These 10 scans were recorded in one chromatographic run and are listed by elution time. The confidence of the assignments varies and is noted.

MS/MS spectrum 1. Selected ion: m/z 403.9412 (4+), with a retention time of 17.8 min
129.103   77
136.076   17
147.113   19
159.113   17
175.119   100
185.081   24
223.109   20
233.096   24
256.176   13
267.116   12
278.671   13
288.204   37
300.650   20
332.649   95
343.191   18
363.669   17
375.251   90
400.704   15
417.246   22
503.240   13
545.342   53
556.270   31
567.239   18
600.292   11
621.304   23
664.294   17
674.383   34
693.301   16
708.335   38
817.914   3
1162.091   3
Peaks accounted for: none
Candidate peptides: no reliable match

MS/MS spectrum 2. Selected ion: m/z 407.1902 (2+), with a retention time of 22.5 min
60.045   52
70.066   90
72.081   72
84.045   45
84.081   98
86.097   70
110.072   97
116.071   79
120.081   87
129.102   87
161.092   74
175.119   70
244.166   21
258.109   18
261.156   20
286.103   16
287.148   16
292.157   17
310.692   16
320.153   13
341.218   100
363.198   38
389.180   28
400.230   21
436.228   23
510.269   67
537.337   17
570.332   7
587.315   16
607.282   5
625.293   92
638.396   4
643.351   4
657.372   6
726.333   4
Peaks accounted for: a1 (60.045), imm(F) (120.081), a2 (161.092), y1 (175.119), b3-18 (286.103), y3 (363.198), y4 (510.269), y5-18 (607.282), y5 (625.293), y6 (726.333)
Candidate peptides:
1. STDFTSR (fairly confident)
Explained intensity: 34%
Organism: Mus musculus

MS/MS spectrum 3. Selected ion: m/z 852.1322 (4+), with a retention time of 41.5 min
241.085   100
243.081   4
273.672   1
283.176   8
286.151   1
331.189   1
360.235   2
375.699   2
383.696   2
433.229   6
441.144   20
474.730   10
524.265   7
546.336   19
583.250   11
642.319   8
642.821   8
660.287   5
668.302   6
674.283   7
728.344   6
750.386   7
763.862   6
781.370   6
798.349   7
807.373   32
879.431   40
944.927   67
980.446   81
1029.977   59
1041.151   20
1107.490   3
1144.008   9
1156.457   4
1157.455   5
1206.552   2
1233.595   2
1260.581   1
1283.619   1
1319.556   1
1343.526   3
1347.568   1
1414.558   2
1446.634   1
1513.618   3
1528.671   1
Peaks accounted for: none
Candidate peptides: unknown

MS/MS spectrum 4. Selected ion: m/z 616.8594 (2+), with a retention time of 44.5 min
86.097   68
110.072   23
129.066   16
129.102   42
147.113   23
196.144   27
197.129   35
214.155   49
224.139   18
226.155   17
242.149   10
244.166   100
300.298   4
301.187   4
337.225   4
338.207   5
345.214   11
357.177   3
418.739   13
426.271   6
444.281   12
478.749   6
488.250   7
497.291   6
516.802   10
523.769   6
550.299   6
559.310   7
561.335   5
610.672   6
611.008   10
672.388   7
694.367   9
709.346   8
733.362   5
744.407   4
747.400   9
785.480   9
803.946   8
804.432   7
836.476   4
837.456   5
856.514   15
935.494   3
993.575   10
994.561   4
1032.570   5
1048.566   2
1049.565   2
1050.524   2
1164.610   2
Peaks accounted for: none
Candidate peptides: no peptide assigned
Seems to contain ions of: QIIEQDKHALLDVTPK/3 at m/z 616.68, with y1 (147.113), b2 (242.149), y2 (244.166), y3 (345.214), y4 (444.281), y5 (559.310), y6 (672.388), y7 (785.480), y8 (856.514), y9 (993.575)

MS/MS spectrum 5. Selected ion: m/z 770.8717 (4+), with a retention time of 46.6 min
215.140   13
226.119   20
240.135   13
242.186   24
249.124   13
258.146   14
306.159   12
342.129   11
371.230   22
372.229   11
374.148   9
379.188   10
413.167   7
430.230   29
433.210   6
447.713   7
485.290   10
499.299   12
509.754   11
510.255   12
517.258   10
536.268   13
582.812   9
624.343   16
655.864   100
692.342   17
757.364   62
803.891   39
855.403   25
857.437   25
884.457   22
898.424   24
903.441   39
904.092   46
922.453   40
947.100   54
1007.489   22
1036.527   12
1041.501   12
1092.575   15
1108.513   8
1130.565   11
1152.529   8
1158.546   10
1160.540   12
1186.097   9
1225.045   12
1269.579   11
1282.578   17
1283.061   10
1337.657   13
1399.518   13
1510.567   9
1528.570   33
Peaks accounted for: y2 (306.159), b4 (374.148), y6^2 (379.188), y7^2 (447.713), y14^3 (536.268), y6 (757.364), y14^2 (803.891), b10 (1007.489)
Candidate peptides:
1. GMQGPPGPRENQGPAPQGLM(ox)IGHPPQEMR (tentative)

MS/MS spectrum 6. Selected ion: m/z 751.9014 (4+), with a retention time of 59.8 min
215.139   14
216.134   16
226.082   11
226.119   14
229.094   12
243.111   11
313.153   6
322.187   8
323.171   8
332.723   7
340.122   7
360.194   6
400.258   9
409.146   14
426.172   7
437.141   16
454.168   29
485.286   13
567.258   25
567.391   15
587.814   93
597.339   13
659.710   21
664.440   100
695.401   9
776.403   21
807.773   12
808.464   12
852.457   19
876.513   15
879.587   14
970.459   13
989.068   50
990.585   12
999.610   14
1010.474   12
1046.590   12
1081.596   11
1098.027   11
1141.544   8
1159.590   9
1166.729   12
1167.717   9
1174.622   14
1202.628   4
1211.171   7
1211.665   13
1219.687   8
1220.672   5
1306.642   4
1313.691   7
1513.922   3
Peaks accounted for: SK internal (216.134), b2-17 (226.082), PQ internal (226.119), NN internal (229.094), b2 (243.111), y6^2 (332.723), b3-17 (340.122), b4-17 (454.168), b5-17 (567.258), y5 (567.391), y18^3 (659.710), y6 (664.440), y23^3 (807.773), y16^2 (876.513), y8 (879.587), y18^2 (989.068), b10-18 (1010.474), y20^2 (1081.596), b21-18^2 (1098.027), y11 (1166.729), y23-17^2 (1202.628), y23^2 (1211.171), y23^2+i (1211.665), y14 (1513.922)
Candidate peptides:
1. QNNNLSATANPQTHSFISSLSKPPPLIK (fairly confident)
Explained intensity: 53%
Organism: Mus musculus

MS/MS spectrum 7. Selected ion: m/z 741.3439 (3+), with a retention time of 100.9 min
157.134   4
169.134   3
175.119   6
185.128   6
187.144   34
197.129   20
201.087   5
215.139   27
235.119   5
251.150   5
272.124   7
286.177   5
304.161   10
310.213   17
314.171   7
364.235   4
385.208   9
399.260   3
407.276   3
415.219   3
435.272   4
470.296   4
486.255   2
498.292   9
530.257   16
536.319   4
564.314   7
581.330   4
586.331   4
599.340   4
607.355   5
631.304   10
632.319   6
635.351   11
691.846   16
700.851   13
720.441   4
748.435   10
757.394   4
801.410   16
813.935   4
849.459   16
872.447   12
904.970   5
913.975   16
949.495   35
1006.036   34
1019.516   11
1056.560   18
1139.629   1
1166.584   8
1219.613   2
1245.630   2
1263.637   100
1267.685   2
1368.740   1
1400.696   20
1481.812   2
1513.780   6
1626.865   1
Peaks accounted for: none
Candidate peptides: unassigned

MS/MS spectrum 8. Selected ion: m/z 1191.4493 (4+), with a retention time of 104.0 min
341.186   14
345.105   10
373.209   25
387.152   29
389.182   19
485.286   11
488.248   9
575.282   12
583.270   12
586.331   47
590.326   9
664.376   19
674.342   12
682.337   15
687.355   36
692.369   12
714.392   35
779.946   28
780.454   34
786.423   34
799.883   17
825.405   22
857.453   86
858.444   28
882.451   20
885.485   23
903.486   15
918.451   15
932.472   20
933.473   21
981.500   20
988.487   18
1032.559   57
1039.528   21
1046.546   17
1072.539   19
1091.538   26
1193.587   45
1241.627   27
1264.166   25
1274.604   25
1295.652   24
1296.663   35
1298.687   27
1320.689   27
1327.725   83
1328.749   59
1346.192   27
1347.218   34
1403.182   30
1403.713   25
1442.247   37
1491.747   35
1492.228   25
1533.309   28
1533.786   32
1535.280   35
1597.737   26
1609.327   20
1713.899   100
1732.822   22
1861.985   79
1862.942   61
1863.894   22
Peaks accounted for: none
Candidate peptides: no reliable match

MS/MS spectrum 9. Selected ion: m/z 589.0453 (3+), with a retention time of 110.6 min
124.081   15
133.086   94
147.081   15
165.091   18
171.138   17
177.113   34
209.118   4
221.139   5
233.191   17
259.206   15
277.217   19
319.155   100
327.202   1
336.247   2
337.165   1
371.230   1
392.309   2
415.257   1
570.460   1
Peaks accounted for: none
Candidate peptides: unidentified

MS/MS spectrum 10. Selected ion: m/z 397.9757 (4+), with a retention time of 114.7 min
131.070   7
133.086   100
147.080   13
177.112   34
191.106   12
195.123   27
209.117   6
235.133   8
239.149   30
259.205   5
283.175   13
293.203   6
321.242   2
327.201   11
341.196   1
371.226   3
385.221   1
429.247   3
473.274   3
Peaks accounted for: none
Candidate peptides: unknown

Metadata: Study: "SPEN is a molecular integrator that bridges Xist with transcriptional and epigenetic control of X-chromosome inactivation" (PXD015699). The origin of the sample is Mus musculus. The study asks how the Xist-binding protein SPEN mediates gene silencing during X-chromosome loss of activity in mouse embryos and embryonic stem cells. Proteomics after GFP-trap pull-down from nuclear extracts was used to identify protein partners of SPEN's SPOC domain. The proteins had been digested by trypsin. The mass spectrometer used was Q Exactive HF-X, with HCD as the fragmentation method.